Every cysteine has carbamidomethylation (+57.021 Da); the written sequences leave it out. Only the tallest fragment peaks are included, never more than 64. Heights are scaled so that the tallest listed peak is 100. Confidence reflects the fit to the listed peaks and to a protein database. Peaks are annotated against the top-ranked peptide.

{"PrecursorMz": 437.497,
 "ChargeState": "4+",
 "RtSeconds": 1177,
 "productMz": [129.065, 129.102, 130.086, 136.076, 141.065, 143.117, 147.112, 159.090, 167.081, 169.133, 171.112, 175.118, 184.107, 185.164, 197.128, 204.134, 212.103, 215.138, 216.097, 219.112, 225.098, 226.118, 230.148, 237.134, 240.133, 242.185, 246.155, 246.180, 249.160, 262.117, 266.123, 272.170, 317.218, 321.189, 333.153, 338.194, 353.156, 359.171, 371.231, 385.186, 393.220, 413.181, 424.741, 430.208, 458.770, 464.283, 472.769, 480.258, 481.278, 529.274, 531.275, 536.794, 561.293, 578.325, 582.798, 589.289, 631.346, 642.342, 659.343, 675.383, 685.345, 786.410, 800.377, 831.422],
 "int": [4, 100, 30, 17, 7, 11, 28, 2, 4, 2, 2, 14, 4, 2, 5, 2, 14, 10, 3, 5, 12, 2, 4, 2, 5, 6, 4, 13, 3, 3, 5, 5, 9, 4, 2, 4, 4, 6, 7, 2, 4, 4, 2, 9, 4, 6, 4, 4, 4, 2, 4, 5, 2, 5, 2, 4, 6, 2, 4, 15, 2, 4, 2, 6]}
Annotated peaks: 129.102 -> y1-18, 130.086 -> y1-17, 147.112 -> y1, 242.185 -> b2, 246.180 -> y2, 317.218 -> y3, 333.153 -> NFA internal, 338.194 -> y6(2+), 353.156 -> SHQ internal, 359.171 -> PNF internal, 371.231 -> b3, 430.208 -> PNFA internal, 464.283 -> y4, 472.769 -> b8(2+), 529.274 -> PNFAV internal, 536.794 -> b9(2+), 561.293 -> y5-17, 578.325 -> y5, 582.798 -> y10(2+), 642.342 -> b11(2+), 675.383 -> y6, 786.410 -> y7-17
First choice: LKEIVHSHQPNFAVK
Reliability: secure
Lower-ranked matches: none
Modifications: none
Molecular formula: C80H127N23O21
Intensity explained: 56%
Bond coverage: 10 of 14
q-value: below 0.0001
Source protein: Uncharacterized protein (PTTT1_LOCUS6283, A0A8J9X0Y9)
Species: Phaeodactylum tricornutum
Precursor neutral mass: 1745.959 Da
Order not shown by the fragments: L1-K2, I4-V5, H6-H8

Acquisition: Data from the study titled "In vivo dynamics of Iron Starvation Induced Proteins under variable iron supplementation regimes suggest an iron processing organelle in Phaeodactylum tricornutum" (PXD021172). Taxonomy: Phaeodactylum tricornutum. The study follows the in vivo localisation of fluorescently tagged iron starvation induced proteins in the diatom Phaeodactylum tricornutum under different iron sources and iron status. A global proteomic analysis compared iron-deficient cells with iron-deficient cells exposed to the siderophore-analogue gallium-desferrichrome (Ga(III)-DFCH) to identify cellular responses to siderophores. Conditions of this sample: material: cells. Enzyme used for proteolysis: trypsin. The instrument was Q Exactive Plus.